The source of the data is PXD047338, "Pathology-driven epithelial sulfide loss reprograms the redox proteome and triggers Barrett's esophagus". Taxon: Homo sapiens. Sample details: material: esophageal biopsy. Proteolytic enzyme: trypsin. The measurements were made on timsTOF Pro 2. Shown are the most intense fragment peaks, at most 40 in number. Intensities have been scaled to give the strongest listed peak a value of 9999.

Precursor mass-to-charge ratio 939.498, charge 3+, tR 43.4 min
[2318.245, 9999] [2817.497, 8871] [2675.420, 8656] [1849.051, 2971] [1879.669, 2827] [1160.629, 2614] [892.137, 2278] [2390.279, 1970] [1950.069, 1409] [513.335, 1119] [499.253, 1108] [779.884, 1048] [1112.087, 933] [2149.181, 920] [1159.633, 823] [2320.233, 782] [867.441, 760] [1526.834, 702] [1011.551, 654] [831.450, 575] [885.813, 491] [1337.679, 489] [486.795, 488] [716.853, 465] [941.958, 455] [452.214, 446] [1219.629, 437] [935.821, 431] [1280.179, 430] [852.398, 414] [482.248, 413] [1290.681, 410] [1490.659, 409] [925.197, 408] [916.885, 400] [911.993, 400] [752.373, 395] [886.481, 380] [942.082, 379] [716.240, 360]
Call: AAPSTAPAEATPPKPGEAEAPPKHPGVLK
Chance of being right: 0.60
Fragment matches: 513.335 [y5]; 486.795 [y9(2+)]; 1526.834 [y15]; 1849.051 [y18]; 1950.069 [y19]; 2318.245 [y23]; 1159.633 [y23(2+)]; 499.253 [b6]; 1290.681 [b14]; 1280.179 [y26-18(2+)]